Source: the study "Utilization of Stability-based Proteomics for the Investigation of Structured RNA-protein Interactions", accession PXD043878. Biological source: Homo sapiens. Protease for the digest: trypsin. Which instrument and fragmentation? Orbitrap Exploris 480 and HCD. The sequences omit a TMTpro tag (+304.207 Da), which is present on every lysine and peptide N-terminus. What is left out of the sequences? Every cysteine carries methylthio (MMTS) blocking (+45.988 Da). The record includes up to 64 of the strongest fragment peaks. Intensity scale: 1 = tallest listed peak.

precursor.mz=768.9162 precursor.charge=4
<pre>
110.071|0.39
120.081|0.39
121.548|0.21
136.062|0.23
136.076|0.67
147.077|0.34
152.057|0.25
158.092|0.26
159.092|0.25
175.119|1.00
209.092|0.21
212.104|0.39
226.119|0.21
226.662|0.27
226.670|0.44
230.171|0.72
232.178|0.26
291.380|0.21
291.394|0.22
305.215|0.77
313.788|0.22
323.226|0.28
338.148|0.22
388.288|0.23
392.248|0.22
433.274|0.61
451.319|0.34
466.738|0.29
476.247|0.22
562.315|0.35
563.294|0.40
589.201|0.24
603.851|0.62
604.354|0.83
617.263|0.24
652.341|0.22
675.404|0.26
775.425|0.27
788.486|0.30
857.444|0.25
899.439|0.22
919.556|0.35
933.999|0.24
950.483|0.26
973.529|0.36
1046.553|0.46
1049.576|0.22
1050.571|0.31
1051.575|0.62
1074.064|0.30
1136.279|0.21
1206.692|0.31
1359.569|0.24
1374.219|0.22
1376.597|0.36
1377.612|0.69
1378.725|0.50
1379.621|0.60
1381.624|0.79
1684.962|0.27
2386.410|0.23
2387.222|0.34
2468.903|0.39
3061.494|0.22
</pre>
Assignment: QEILESEEKGDPNKPSGFR [highly likely]
Theoretical neutral mass: 3071.6709 Da; Share of listed intensity explained: 31%; Bonds covered: 9 of 18; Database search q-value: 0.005; Source protein: PDZ and LIM domain protein 1 (PDLIM1, O00151); Precursor neutral mass: 3071.636 Da; Peptide ends: one end was not made by the enzyme
Fragment assignments: 120.08 (imm. F), 158.09 (y1-NH3), 175.12 (y1), 305.22 (tag ion), 433.27 (b1), 562.32 (b2), 563.29 (y5), 603.85 (y8^2), 604.35 (y11^3), 675.40 (b3), 788.49 (b4), 934.00 (b11^2), 973.53 (b12-H2O^2), 1206.69 (y8), 1378.73 (y10)